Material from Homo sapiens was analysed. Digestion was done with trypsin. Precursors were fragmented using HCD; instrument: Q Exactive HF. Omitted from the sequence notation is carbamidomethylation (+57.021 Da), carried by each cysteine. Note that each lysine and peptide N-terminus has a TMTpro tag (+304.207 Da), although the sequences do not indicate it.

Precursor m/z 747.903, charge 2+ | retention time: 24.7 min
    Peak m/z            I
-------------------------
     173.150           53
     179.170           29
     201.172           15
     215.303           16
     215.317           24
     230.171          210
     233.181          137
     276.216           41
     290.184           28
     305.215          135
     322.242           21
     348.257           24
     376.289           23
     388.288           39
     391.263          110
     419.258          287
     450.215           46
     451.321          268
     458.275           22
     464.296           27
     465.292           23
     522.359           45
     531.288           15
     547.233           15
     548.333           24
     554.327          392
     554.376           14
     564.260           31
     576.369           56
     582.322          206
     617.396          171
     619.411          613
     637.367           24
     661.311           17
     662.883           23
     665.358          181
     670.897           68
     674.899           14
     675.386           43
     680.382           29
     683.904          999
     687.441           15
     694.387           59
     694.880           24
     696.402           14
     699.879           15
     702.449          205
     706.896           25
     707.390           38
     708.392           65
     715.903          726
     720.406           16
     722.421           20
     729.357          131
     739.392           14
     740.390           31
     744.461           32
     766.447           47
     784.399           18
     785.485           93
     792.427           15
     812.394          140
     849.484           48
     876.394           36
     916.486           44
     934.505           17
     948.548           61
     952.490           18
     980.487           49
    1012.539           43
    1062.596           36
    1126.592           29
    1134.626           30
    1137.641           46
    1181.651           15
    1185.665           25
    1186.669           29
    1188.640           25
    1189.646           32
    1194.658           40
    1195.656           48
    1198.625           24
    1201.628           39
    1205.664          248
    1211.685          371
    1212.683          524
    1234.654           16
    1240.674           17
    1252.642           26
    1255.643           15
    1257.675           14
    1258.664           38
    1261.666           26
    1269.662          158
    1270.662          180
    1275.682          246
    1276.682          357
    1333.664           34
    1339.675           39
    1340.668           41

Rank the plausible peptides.
NYM[+15.9949]M[+15.9949]PAK 99%

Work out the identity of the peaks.
305.215 → cleaved tag
391.263 → a1
419.258 → b1
451.321 → y1
522.359 → y2
554.327 → a2
582.322 → b2
619.411 → y3
665.358 → b3-CH4SO
702.449 → y4-CH4SO
715.903 → precursor-CH4SO²⁺
729.357 → b3
739.392 → precursor-NH3²⁺
766.447 → y4
812.394 → b4-CH4SO
849.484 → y5-CH4SO
876.394 → b4
980.487 → b6-CH4SO